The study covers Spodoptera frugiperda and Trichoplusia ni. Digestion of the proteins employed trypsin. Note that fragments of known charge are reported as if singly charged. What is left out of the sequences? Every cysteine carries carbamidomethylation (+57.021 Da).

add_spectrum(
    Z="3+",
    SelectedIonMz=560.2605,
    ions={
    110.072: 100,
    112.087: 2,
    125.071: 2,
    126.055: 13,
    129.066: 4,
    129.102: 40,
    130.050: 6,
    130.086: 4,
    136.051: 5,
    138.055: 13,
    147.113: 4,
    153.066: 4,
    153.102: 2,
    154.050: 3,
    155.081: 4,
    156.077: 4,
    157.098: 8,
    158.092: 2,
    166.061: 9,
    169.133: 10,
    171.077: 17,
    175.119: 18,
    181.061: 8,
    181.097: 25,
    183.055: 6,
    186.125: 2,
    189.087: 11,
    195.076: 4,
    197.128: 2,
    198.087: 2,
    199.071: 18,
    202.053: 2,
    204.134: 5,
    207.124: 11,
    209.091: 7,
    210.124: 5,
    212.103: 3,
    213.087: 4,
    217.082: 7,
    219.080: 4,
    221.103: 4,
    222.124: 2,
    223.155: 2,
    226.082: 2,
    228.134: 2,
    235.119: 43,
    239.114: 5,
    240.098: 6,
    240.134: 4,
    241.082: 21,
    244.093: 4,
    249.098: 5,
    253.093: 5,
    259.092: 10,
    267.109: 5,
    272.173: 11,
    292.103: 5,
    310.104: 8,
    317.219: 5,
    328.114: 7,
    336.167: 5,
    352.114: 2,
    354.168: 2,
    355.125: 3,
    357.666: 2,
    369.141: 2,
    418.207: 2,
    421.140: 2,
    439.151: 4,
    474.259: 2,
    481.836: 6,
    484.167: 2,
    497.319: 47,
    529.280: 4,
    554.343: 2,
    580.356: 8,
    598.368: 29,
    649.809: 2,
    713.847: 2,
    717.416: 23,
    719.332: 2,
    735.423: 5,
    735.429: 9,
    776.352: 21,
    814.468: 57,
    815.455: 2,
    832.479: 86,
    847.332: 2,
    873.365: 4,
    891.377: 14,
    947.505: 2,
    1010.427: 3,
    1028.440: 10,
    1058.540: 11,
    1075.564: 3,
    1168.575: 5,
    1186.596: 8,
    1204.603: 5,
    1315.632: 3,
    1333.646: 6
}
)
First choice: ESEEEQDPHTPKPR (confidence 0.99)
Elemental formula: C69H107N21O28; Matched intensity: 61%; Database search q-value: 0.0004; Observed mass: 1677.760 Da; Order taken from the database: E1-S2, P11-K12
Fragment annotation:
110.072 → imm(H)
112.087 → imm(R-NH3)
158.092 → y1-NH3+
175.119 → y1+
189.087 → a2+
199.071 → b2-H2O+
207.124 → internal PH-CO
213.087 → internal DP
217.082 → b2+
221.103 → internal HT-H2O
235.119 → internal PH
239.114 → internal HT
241.082 → internal EE-H2O
244.093 → internal QD
259.092 → internal EE
272.173 → y2+
328.114 → b3-H2O+
336.167 → internal PHT
474.259 → y8++
497.319 → y4+
529.280 → y9-H2O++
580.356 → y5-H2O+
598.368 → y5+
717.416 → y6-H2O+
735.429 → y6+
814.468 → y7-H2O+
815.455 → y7-NH3+
832.479 → y7+
947.505 → y8+
1058.540 → y9-NH3+
1075.564 → y9+
1186.596 → y10-H2O+
1204.603 → y10+
1315.632 → y11-H2O+
1333.646 → y11+